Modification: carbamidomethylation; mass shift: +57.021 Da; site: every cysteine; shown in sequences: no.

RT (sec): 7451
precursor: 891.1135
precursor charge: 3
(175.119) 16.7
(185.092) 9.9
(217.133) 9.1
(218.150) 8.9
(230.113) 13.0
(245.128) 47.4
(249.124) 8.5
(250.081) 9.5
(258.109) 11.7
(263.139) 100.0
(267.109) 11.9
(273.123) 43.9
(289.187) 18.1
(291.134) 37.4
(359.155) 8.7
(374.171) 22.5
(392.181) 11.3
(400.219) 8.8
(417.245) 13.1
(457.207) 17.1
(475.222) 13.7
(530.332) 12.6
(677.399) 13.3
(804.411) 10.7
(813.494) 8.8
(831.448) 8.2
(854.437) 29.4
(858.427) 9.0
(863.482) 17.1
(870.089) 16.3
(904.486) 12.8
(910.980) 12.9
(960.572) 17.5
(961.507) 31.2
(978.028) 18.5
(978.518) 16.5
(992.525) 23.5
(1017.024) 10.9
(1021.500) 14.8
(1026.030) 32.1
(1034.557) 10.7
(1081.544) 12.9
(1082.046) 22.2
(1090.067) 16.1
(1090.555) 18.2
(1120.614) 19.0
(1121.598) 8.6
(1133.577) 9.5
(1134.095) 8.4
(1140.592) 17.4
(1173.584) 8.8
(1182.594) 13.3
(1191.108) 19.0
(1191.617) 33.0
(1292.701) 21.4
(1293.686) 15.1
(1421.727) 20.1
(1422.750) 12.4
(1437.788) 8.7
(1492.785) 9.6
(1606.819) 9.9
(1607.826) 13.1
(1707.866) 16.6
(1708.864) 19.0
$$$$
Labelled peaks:
218.150	y(2)
289.187	y(3)
417.245	y(4)
530.332	y(5)
677.399	y(6)
863.482	y(7)
992.525	y(8)
1120.614	y(9)
1292.701	y(11)
1421.727	y(12)
1492.785	y(13)
1606.819	y(14)
1707.866	y(15)
854.437	y(15)++
910.980	y(16)++
961.507	y(17)++
1026.030	y(18)++
1090.067	y(19)++
1140.592	y(20)++
1191.108	y(21)++
291.134	b(2)
392.181	b(3)
400.219	y(4)-NH3
1017.024	y(18)-H2O++
1081.544	y(19)-NH3++
1182.594	y(21)-NH3++
273.123	b(2)-H2O
374.171	b(3)-H2O
475.222	b(4)-H2O
263.139	a(2)
230.113	int(TQ)
249.124	int(FT)
258.109	int(QE)
359.155	int(TQE)
1082.046	y(19)-NH3++ 13C
1191.617	y(21)++ 13C
1607.826	y(14) 13C
1708.864	y(15) 13C
Top hit: (ac)-TFTTQETITNAETAKEWFLQAAK
Match probability: 0.99
Modifications: acetylation on the N-terminus
Chemical formula: C120H183N29O40
Calculated mass: 2670.3177 Da
Error: +0.4 ppm
Share of listed intensity explained: 68%
From protein: Glucose-6-phosphate isomerase (GPI, P06744)
Location: 212-234
Taxon: Homo sapiens
Order taken from the database: T1-F2, T13-A14, A22-K23

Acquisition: The sample is from Homo sapiens. Sample conditions: material: monocyte culture supernatant (secretome); method: SDS-PAGE in-gel digest, nanoLC-MS/MS Q Exactive HCD, label-free. Protein cleavage by trypsin. Tandem mass spectra were obtained by HCD.